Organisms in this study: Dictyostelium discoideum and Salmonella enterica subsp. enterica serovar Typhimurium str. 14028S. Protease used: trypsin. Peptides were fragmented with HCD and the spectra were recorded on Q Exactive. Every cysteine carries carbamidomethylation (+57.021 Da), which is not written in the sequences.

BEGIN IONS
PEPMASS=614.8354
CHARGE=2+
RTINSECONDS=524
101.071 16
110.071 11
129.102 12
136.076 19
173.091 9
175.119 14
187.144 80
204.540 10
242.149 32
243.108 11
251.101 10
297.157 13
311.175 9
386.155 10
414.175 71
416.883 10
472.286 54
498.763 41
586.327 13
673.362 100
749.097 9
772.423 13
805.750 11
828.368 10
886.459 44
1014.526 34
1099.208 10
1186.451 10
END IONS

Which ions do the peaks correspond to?
* 175.119 = y1 +R
* 472.286 = y4 +PSL
* 586.327 = y5 +N
* 673.362 = y6 +S
* 772.423 = y7 +V
* 886.459 = y8 +N
* 1014.526 = y9 +Q
* 498.763 = y9-H2O++
* 187.144 = a2
* 242.149 = int LQ
* 243.108 = int QN
* 101.071 = immonium Q

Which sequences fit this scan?
TLQNVSNPSLR
ID confidence: 99%
Runners-up: none

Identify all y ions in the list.
y1, y4, y5, y6, y7, y8 and y9.

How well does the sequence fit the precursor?
The mass error is -0.7 ppm, as the calculated m/z is 614.8359.

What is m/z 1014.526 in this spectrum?
Peak at m/z 1014.526, assigned y9: the last 9 residues (QNVSNPSLR), charge 1+.

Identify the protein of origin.
Uncharacterized protein (DDB_G0280471, Q54VB5, Dictyostelium discoideum), residues 1803 to 1813.